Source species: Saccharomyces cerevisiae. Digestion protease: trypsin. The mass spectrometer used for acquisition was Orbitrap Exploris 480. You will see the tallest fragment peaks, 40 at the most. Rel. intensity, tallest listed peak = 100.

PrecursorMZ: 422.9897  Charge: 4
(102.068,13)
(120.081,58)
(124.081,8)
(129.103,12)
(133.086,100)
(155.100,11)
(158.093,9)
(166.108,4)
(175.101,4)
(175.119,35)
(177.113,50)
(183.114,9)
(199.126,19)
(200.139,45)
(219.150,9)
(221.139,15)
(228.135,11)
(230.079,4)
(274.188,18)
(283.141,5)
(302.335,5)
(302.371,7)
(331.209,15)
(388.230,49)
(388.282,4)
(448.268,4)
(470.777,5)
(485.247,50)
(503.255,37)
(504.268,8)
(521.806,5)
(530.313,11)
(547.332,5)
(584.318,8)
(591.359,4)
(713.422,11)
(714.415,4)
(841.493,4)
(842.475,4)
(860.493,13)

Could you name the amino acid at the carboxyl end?
That is arginine (R).

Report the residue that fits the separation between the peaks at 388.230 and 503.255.
Observed difference: 115.025. Matching residue: aspartate (D). Residue mass: 115.027.

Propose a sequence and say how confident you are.
NLKDKLEVFVDGGVR (confidence 99%)

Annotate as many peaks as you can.
- y1+, 175.119
- y2+, 274.188
- y3+, 331.209
- y3++, 166.108
- y4+, 388.230
- y5+, 503.255
- b2+, 228.135
- b8++, 470.777
- y1-NH3+, 158.093
- y5-H2O+, 485.247
- y6-H2O+, 584.318
- a2+, 200.139
- internal DGG, 230.079
- imm. F, 120.081

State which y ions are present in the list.
y1, y2, y3, y4 and y5.

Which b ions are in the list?
b2 and b8.